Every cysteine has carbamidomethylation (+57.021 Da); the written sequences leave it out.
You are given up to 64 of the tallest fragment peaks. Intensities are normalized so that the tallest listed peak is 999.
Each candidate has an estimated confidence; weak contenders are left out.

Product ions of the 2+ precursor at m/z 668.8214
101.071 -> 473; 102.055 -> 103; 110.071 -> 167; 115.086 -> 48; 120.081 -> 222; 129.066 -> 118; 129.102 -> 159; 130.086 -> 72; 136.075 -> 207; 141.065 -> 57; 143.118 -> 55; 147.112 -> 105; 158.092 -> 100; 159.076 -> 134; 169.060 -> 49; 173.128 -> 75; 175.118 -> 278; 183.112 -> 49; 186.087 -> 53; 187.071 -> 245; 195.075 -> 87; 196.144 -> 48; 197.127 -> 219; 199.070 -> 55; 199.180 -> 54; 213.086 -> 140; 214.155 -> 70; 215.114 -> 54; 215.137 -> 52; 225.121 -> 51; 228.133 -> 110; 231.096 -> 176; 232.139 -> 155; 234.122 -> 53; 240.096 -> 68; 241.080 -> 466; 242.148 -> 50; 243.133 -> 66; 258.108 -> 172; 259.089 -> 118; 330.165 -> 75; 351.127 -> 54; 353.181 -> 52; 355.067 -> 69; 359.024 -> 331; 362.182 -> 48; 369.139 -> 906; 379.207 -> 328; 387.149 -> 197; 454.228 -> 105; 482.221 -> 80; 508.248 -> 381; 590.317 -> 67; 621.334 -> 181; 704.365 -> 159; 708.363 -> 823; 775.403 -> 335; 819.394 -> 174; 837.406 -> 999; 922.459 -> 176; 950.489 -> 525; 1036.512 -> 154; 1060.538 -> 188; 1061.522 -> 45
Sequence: EEQIESIEFGR (prob. 0.99)
Elemental formula: C57H89N15O22
Theoretical neutral mass: 1335.6307 Da
Mass error: -1.8 ppm
Share of listed intensity explained: 66%
Bonds covered: 9 of 10
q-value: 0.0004
Measured neutral mass: 1335.628 Da
Marked peaks:
101.071 -> 473 (imm. Q); 102.055 -> 103 (a1+); 110.071 -> 167 (?); 115.086 -> 48 (?); 120.081 -> 222 (imm. F); 129.066 -> 118 (?); 129.102 -> 159 (?); 130.086 -> 72 (?); 136.075 -> 207 (?); 141.065 -> 57 (?); 143.118 -> 55 (?); 147.112 -> 105 (?); 158.092 -> 100 (y1-NH3+); 159.076 -> 134 (?); 169.060 -> 49 (?); 173.128 -> 75 (?); 175.118 -> 278 (y1+); 183.112 -> 49 (?); 186.087 -> 53 (?); 187.071 -> 245 (?); 195.075 -> 87 (?); 196.144 -> 48 (?); 197.127 -> 219 (?); 199.070 -> 55 (?); 199.180 -> 54 (?); 213.086 -> 140 (?); 214.155 -> 70 (internal QI-CO); 215.114 -> 54 (y2-NH3+); 215.137 -> 52 (internal IE-CO); 225.121 -> 51 (internal IE-H2O); 228.133 -> 110 (?); 231.096 -> 176 (a2+); 232.139 -> 155 (y2+); 234.122 -> 53 (?); 240.096 -> 68 (internal EQ-H2O); 241.080 -> 466 (b2-H2O+); 242.148 -> 50 (internal QI); 243.133 -> 66 (internal IE); 258.108 -> 172 (internal EQ); 259.089 -> 118 (b2+); 330.165 -> 75 (internal IES); 351.127 -> 54 (?); 353.181 -> 52 (?); 355.067 -> 69 (?); 359.024 -> 331 (?); 362.182 -> 48 (y3-NH3+); 369.139 -> 906 (b3-H2O+); 379.207 -> 328 (y3+); 387.149 -> 197 (b3+); 454.228 -> 105 (?); 482.221 -> 80 (b4-H2O+); 508.248 -> 381 (y4+); 590.317 -> 67 (?); 621.334 -> 181 (y5+); 704.365 -> 159 (?); 708.363 -> 823 (y6+); 775.403 -> 335 (?); 819.394 -> 174 (y7-H2O+); 837.406 -> 999 (y7+); 922.459 -> 176 (?); 950.489 -> 525 (y8+); 1036.512 -> 154 (?); 1060.538 -> 188 (y9-H2O+); 1061.522 -> 45 (y9-NH3+)

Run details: The peptides result from digestion with trypsin. Acquisition was done on Q Exactive. Fragment m/z values are singly charged equivalents where a charge could be assigned, and as recorded otherwise.